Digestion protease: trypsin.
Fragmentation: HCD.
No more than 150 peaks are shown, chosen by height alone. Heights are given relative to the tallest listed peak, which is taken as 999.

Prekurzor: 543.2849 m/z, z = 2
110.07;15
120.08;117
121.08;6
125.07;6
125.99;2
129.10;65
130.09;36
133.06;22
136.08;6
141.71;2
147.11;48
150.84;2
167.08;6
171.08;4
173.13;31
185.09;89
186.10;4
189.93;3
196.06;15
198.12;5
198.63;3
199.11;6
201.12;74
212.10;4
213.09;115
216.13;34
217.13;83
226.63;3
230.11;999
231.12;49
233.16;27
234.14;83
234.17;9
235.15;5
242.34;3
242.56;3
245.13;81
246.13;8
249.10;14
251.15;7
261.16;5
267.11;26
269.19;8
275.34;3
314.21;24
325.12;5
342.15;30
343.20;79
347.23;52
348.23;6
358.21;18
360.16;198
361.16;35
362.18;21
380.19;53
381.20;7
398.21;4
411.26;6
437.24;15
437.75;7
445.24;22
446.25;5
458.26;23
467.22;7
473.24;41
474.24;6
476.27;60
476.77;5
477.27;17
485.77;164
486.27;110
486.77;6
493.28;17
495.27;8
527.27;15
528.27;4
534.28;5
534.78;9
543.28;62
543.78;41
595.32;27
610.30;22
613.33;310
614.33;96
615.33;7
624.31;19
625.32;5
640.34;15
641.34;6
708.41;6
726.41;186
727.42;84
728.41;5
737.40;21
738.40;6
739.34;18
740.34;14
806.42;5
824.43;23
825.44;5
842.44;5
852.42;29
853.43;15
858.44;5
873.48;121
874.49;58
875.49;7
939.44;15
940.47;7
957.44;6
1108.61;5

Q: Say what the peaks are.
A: 110.07 immonium H; 120.08 immonium F; 121.08 immonium F iso1; 129.10 y1-H2O; 130.09 y1-NH3; 147.11 y1; 173.13 int IS-CO; 185.09 a2; 186.10 a2 iso1; 201.12 int IS; 213.09 b2; 216.13 y2-H2O; 217.13 int PF-CO; 233.16 int FI-CO; 234.14 y2; 234.17 int FI-CO iso1; 235.15 y2 iso1; 245.13 int PF; 246.13 int PF iso1; 249.10 int HE-H2O; 251.15 int IH; 261.16 int FI; 267.11 int HE; 342.15 b3-H2O; 347.23 y3; 348.23 y3 iso1; 358.21 int PFI; 360.16 b3; 361.16 b3 iso1; 362.18 int IHE-H2O; 380.19 int IHE; 381.20 int IHE iso1; 437.24 y7 2+; 437.75 y7 2+ iso1; 445.24 a4; 458.26 y4-H2O; 467.22 int HEIS; 473.24 b4; 474.24 b4 iso1; 476.27 y4; 476.77 y8-H2O 2+; 477.27 y4 iso1; 485.77 y8 2+; 486.27 y8 2+ iso1; 486.77 y8 2+ iso2; 493.28 int IHEI; 495.27 int PFIH; 534.28 prec-H2O 2+; 543.28 prec 2+; 543.78 prec 2+ iso1; 595.32 y5-H2O; 610.30 b5; 613.33 y5; 614.33 y5 iso1; 624.31 int PFIHE; 625.32 int PFIHE iso1; 708.41 y6-H2O; 726.41 y6; 727.42 y6 iso1; 737.40 int PFIHEI; 738.40 int PFIHEI iso1; 739.34 b6; 740.34 b6 iso1; 824.43 a7; 825.44 a7 iso1; 852.42 b7; 853.43 b7 iso1; 873.48 y7; 874.49 y7 iso1; 875.49 y7 iso2

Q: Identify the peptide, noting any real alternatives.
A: DPFIHEISK (0.99)